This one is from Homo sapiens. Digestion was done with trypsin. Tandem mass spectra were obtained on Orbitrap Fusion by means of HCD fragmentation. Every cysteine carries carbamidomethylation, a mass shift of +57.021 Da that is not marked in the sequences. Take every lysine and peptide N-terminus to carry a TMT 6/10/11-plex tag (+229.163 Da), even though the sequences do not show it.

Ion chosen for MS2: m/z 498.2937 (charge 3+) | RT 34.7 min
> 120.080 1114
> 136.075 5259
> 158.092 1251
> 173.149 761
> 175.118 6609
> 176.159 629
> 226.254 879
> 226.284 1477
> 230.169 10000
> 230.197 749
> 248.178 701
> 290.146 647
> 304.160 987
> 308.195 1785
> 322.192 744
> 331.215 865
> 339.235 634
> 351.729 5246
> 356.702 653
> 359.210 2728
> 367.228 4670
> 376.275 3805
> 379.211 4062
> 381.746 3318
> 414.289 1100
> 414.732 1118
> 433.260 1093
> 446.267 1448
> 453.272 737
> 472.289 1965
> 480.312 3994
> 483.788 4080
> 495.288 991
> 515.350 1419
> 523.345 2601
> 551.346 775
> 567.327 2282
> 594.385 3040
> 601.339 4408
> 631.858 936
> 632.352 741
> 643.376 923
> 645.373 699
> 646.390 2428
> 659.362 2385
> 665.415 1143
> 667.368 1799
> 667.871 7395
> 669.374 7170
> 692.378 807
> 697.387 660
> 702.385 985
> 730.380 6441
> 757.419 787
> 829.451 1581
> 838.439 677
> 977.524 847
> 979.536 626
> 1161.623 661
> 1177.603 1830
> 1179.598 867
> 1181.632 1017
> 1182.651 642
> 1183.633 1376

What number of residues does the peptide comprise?
9 residues.

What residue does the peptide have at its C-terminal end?
That is lysine (K).

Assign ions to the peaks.
imm(F) 120.080, imm(Y) 136.075, tag ion 230.169, b(3)²⁺ 322.192, a(1) 339.235, b(1) 367.228, y(1) 376.275, b(4)²⁺ 379.211, b(5)²⁺ 414.732, b(2) 480.312, y(2) 523.345, y(3) 594.385, b(3) 643.376, y(4) 665.415, b(4) 757.419

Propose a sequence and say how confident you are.
HLYNAAAFK 99%

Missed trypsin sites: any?
The peptide contains none.